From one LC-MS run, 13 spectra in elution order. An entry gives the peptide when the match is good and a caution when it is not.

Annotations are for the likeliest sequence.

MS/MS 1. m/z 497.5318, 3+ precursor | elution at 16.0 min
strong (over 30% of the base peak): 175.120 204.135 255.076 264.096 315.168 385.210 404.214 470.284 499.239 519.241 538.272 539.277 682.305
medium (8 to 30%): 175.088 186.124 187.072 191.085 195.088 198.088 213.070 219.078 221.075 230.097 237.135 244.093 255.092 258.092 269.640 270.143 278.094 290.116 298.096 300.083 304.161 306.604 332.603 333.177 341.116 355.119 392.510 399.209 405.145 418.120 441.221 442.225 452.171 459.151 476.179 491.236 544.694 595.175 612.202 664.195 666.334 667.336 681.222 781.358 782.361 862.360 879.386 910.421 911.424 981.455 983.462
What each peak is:
  204.135 y2+ +GK
  333.177 y3+ +E
  404.214 y4+ +A
  879.386 y8+
  258.092 b2+ +C[Carbamidomethyl]P
  418.120 b3+ +C[Carbamidomethyl]
  278.094 b4++ +H
  612.202 b5+ +G
  306.604 b5++
  186.124 y2-H2O+
  315.168 y3-H2O+
  862.360 y8-NH3+
  681.222 b6-H2O+
  341.116 b6-H2O++
  405.145 b7-H2O++
  230.097 a2+
  355.119 int C[Carbamidomethyl]HG
  452.171 int PC[Carbamidomethyl]HG
  476.179 int SQYN[Ammonia-loss]
Peptide: C[Carbamidomethyl]PC[Carbamidomethyl]HGSQYN[Ammonia-loss]AEGK (confidence 55%); alternatively C[Carbamidomethyl]PC[Carbamidomethyl]HGSQ[Ammonia-loss]YNAEGK (confidence 20%)
The peaks do not settle the modification site.

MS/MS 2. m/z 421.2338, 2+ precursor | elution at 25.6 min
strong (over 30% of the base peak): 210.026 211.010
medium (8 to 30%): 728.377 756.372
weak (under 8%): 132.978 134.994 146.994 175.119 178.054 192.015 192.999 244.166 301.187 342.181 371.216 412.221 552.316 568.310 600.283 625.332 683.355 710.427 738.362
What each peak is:
  244.166 y2+ +PK
  301.187 y3+ +G
  412.221 y4+ +E[Dehydrated]
  600.283 y6+ +MG
  728.377 y7+ +K
Peptide: LKMGE[Dehydrated]GPK (confidence 40%)

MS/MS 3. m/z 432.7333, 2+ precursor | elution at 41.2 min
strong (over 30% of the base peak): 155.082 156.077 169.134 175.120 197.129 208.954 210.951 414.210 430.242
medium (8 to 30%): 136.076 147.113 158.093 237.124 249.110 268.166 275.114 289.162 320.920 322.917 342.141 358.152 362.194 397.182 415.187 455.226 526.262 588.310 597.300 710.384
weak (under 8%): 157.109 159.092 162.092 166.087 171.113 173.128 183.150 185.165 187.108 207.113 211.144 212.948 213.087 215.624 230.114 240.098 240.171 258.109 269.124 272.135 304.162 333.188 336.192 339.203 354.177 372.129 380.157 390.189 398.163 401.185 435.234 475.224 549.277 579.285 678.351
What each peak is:
  156.077 y1+ +H
  342.141 y3+ +GE
  455.226 y4+ +L
  526.262 y5+ +A
  597.300 y6+ +A
  710.384 y7+ +I
  155.082 b2+ +GP
  268.166 b3+ +I
  339.203 b4+ +A
  579.285 y6-H2O+
  240.171 a3+
Peptide: GPIAALGEH (confidence 99%)
Bonds covered: 6 of 8

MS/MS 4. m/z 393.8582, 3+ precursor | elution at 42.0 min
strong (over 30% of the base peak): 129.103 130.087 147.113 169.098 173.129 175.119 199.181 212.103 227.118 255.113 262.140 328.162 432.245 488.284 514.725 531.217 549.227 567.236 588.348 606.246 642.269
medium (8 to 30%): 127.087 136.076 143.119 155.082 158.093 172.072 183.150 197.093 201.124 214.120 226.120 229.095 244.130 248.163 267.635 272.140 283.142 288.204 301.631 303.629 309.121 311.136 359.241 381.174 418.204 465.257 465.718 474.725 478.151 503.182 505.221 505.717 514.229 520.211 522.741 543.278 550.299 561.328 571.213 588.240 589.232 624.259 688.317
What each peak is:
  147.113 y1+ +K
  262.140 y2+ +D
  432.245 y4+ +GL
  642.269 y6+ +GE[Cation:Al]
  214.120 b2+ +VN
  328.162 b4+ +GG
  129.103 y1-H2O+
  130.087 y1-NH3+
  244.130 y2-H2O+
  567.236 y5-H2O+
  624.259 y6-H2O+
  474.725 y10-H2O++
  197.093 b2-NH3+
  311.136 b4-NH3+
  212.103 int GGP
  229.095 int NGG
Peptide: VNGGPLGEGLDK and an aluminium ion in place of three protons (+23.958 Da), position not fixed by the fragments (confidence 90%)
Source protein: Chlorophyll a-b binding protein, chloroplastic (LhcII-4, Q93VE0)

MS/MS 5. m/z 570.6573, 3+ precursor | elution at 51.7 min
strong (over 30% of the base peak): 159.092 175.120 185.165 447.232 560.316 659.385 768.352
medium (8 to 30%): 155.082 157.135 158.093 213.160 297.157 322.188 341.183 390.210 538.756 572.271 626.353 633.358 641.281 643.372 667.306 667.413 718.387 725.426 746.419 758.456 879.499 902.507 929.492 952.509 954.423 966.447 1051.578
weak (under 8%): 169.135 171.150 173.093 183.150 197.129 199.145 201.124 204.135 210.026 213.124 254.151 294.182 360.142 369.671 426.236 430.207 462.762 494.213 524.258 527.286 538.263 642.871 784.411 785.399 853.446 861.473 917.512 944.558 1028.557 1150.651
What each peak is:
  175.120 y1+ +R
  390.210 y4+ +GTG
  447.232 y5+ +G
  560.316 y6+ +I
  659.385 y7+ +V
  758.456 y8+ +V
  944.558 y10+ +SV
  642.871 y13++ +PDK
  173.093 b2+ +AT
  426.236 b5+ +GPV
  853.446 b9+
  952.509 b10+ +V
  1051.578 b11+ +V
  1150.651 b12+ +V
  158.093 y1-NH3+
  430.207 y5-NH3+
  155.082 b2-H2O+
  169.135 int PV-CO
  171.150 int VV-CO
  185.165 int VI-CO
  197.129 int PV
  199.145 int VV
  213.160 int VI
  254.151 int GPV
  294.182 int PVP
  341.183 int PDK
  527.286 int PDKSV
  626.353 int PDKSVV
  643.372 y13++ isotope
Peptide: ATGPVPDKSVVVIGGTGR (confidence 99%)
Bonds covered: 10 of 17
Source protein: Saccharopine dehydrogenase NADP binding domain-containing protein (CHLRE_16g666050v5, A8JF72)

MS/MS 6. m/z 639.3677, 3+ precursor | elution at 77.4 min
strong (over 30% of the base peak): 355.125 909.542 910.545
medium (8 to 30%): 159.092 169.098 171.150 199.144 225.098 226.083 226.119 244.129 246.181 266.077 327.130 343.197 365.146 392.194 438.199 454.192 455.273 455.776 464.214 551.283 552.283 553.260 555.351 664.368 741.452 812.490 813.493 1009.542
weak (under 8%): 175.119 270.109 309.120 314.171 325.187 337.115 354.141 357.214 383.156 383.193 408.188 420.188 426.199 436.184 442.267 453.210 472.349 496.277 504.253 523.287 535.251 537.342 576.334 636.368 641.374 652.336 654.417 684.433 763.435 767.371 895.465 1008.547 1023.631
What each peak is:
  246.181 y2+ +VK
  472.349 y4+ +LI
  684.433 y6+ +PD
  741.452 y7+ +G
  812.490 y8+ +A
  909.542 y9+ +P
  455.273 y9++
  354.141 b4+
  453.210 b5+ +V
  552.283 b6+ +V
  225.098 b3-H2O+
  226.083 b3-NH3+
  337.115 b4-NH3+
  436.184 b5-NH3+
  535.251 b6-NH3+
  226.119 int PAG
  270.109 int GPD
  314.171 int VVD
  343.197 int VDK
  357.214 int DKI
  383.193 int GPDL
  438.199 int PAGPD
  442.267 int VVDK
  551.283 int PAGPDL
Peptide: ANGE[Dehydrated]VVVDKIPAGPDLIVK (confidence 75%)

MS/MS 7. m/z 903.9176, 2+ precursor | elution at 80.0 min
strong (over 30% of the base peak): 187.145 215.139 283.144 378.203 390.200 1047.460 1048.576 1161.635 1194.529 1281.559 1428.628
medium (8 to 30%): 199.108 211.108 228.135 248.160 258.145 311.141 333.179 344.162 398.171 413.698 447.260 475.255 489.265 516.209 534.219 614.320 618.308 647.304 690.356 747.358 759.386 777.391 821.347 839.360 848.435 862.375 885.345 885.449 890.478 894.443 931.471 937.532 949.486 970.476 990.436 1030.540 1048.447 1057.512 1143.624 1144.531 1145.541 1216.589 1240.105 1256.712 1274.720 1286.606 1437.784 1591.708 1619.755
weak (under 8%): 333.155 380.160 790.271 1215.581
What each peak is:
  333.179 y3+ +GEK
  390.200 y4+ +G
  489.265 y5+ +V
  618.308 y6+ +E
  747.358 y7+ +E
  862.375 y8+ +D
  990.436 y9+ +Q
  1047.460 y10+ +G
  1194.529 y11+ +F
  1281.559 y12+ +S
  1428.628 y13+ +F
  1591.708 y14+ +Y
  215.139 b2+ +TL
  378.203 b3+ +Y
  258.145 y2-H2O+
  187.145 a2+
  283.144 int YF-CO
  311.141 int YF
  333.155 int FGQ
  380.160 int YFS-H2O
  398.171 int YFS
Peptide: TLYFSFGQDEEVGGEK with an M+1 precursor (confidence 99%)
Bonds covered: 12 of 15
Source protein: Peptidase M20 dimerisation domain-containing protein (CHLRE_06g271700v5, A0A2K3DNF2)

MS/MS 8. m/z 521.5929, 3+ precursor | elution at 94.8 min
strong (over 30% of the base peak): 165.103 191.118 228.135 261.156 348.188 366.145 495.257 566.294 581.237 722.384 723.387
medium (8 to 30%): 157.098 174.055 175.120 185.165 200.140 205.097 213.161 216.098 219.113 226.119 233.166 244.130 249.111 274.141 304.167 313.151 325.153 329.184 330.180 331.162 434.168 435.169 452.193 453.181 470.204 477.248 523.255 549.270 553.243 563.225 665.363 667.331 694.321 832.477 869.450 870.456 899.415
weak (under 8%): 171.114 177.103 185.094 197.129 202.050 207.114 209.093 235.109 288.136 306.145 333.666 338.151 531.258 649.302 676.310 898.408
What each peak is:
  261.156 y2+ +NK
  348.188 y3+ +S
  495.257 y4+ +F
  566.294 y5+ +A
  665.363 y6+ +V
  722.384 y7+ +G
  869.450 y8+ +F
  366.145 b2+ +FW[Dioxidation]
  453.181 b3+ +S
  581.237 b4+ +Q
  694.321 b5+ +I
  898.408 b7+ +FG
  244.130 y2-NH3+
  330.180 y3-H2O+
  331.162 y3-NH3+
  477.248 y4-H2O+
  549.270 y5-NH3+
  435.169 b3-H2O+
  563.225 b4-H2O+
  676.310 b5-H2O+
  338.151 a2+
  553.243 a4+
  157.098 int GV
  171.114 int VA
  177.103 int FG-CO
  191.118 int AF-CO
  205.097 int FG
  207.114 int FS-CO
  216.098 int SQ
  219.113 int AF
  228.135 int GVA
  235.109 int FS
  288.136 int AFS-H2O
  304.167 int FGV
  306.145 int AFS
  329.184 int SQI
  434.168 int W[Dioxidation]SQ
Peptide: FW[Dioxidation]SQIFGVAFSNK (confidence 90%)
Bonds covered: 10 of 12
Source protein: Photosystem II D2 protein (psbD, P06007)

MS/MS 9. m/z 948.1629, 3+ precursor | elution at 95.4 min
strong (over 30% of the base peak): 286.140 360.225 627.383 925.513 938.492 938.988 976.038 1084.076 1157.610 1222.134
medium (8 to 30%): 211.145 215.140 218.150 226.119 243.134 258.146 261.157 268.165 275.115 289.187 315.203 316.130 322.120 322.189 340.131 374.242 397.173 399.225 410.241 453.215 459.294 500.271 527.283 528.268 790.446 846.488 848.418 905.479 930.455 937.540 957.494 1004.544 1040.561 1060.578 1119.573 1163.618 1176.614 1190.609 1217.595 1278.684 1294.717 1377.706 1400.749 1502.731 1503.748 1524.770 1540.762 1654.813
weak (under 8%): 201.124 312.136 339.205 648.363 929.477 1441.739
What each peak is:
  218.150 y2+ +AK
  289.187 y3+ +A
  360.225 y4+ +A
  459.294 y5+ +V
  627.383 y7+ +PA
  790.446 y8+ +Y
  905.479 y9+ +D
  1004.544 y10+ +V
  1119.573 y11+ +D
  1190.609 y12+ +A
  1400.749 y14+ +PI
  925.513 y18++
  976.038 y19++ +T
  1040.561 y20++ +E
  1084.076 y21++ +S
  1157.610 y22++ +F
  1222.134 y23++ +E
  1278.684 y24++ +L
  286.140 b3+ +DGL
  399.225 b4+ +L
  528.268 b5+ +E
  1441.739 b13+
  201.124 y2-NH3+
  258.146 a3+
  500.271 a5+
  211.145 int PI
  215.140 int LE-CO
  243.134 int LE
  268.165 int PAV
  339.205 int PAVA
  410.241 int PAVAA
Peptide: DGLLEFSETPPRVPIADVDYPAVAAAK with an M+1 precursor (confidence 99%)
Bonds covered: 18 of 26

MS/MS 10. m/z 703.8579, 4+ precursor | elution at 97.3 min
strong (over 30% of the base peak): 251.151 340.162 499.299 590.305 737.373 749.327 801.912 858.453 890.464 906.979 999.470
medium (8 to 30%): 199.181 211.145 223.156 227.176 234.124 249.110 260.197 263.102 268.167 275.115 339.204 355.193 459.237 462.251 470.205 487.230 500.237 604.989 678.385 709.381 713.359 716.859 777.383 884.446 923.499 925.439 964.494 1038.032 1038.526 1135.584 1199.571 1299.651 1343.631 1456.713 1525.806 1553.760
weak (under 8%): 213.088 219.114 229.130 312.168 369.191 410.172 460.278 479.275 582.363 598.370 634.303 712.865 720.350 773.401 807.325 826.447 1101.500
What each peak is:
  716.859 y13++
  773.401 y14++ +L
  801.912 y15++ +G
  858.453 y16++ +L
  906.979 y17++ +P
  604.989 y17+++
  964.494 y18++ +D
  1038.032 y19++ +F
  251.151 b2+ +LH
  462.251 b5+ +PGG
  590.305 b6+ +Q
  737.373 b7+ +F
  369.191 b7++
  884.446 b8+ +F
  999.470 b9+ +D
  500.237 b9++
  720.350 b7-NH3+
  223.156 a2+
  211.145 int PL
  213.088 int DP
  219.114 int AF
  263.102 int FD
  268.167 int PLG
  340.162 int PGGQ
  410.172 int FFD
  487.230 int PGGQF
  1038.526 y19++ isotope
Peptide: LHPGGQFFDPLGLAEDPDAFAELKVK with an M+1 precursor (confidence 90%)
Bonds covered: 10 of 25
Source protein: Chlorophyll a-b binding protein, chloroplastic (Lhcb3, Q9ZSJ4)

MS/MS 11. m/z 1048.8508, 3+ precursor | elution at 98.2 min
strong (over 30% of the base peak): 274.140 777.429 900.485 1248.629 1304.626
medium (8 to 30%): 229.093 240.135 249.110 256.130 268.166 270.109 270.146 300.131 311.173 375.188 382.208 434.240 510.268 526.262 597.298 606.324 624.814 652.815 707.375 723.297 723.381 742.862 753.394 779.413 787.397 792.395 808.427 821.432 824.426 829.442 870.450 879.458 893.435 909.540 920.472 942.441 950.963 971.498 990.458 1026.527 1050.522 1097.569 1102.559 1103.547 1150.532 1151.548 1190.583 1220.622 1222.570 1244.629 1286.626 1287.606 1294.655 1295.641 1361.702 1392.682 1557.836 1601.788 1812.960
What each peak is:
  274.140 y3+ +PSA
  375.188 y4+ +T
  707.375 y6+ +K[Carbamidomethyl]F
  808.427 y7+ +T
  879.458 y8+ +A
  1026.527 y9+ +F
  1097.569 y10+ +A
  1244.629 y11+ +F
  268.166 b3+ +GPI
  510.268 b5+ +QN
  990.458 b9+
  1103.547 b10+ +L
  1190.583 b11+ +S
  1304.626 b12+ +N
  652.815 b12++
  1601.788 b15+ +PTV
  950.963 b18++ +NNA
  256.130 y3-H2O+
  606.324 b6-NH3+
  1286.626 b12-H2O+
  1287.606 b12-NH3+
  742.862 b14-H2O++
  792.395 b15-H2O++
  942.441 b18-NH3++
  229.093 int NN
  300.131 int NNA
  434.240 int TK[Carbamidomethyl]F
  526.262 int PTVNN
  597.298 int PTVNNA
Peptide: GPIQNLDDHLSNPTVNNAFAFATK[Carbamidomethyl]FTPSA (confidence 75%)

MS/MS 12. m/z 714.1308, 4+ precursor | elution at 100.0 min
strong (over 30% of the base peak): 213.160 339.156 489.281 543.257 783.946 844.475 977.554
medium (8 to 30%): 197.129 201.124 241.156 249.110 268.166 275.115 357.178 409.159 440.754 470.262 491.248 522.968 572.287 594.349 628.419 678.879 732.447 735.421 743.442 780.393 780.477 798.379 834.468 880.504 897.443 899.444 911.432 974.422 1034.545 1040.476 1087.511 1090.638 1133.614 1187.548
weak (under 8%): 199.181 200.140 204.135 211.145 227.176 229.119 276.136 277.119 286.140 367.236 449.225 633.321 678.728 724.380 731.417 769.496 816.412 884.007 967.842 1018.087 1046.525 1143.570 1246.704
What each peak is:
  204.135 y2+ +GK
  491.248 y5+ +SEA
  816.412 y8+ +PLN[Deamidated]
  678.879 y13++
  735.421 y14++ +L
  783.946 y15++ +P
  522.968 y15+++
  834.468 y16++ +T
  884.007 y17++ +V
  678.728 y20+++ +PGL
  974.422 b9+
  1087.511 b10+ +L
Peptide: VNSDFQEPGLVTPLGTLLRPLN[Deamidated]SEAGK (confidence 85%)
Bonds covered: 10 of 26
Source protein: Photosystem II reaction center protein H (psbH, P22666)

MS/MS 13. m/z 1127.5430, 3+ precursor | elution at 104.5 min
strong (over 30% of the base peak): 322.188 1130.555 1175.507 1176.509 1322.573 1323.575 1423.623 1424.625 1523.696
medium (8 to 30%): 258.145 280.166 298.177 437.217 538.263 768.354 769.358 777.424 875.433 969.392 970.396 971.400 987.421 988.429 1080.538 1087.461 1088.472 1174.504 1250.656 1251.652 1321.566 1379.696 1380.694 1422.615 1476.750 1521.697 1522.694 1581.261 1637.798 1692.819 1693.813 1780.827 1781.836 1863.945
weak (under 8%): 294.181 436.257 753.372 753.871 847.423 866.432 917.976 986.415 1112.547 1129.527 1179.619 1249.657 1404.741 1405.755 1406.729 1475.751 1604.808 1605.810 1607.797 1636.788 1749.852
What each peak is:
  322.188 y2+ +FR
  437.217 y3+ +D
  538.263 y4+ +T
  768.354 y6+ +TE
  986.415 y7+ +W[Dioxidation]
  1087.461 y8+ +T
  1174.504 y9+ +S
  1321.566 y10+ +F
  1422.615 y11+ +T
  1521.697 y12+ +V
  436.257 b5+
  969.392 y7-NH3+
  1088.472 y19-NH3++
  258.145 int SGL
  280.166 int PLS-H2O
  298.177 int PLS
Peptide: GPAPLSLALAHC[Carbamidomethyl]DVAESGLVTFSTW[Dioxidation]TETDFR (confidence 40%)

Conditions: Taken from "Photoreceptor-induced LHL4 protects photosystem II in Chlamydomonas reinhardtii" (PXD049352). The sample material stems from Chlamydomonas reinhardtii. Digest: trypsin. Instrument = Orbitrap Exploris 480.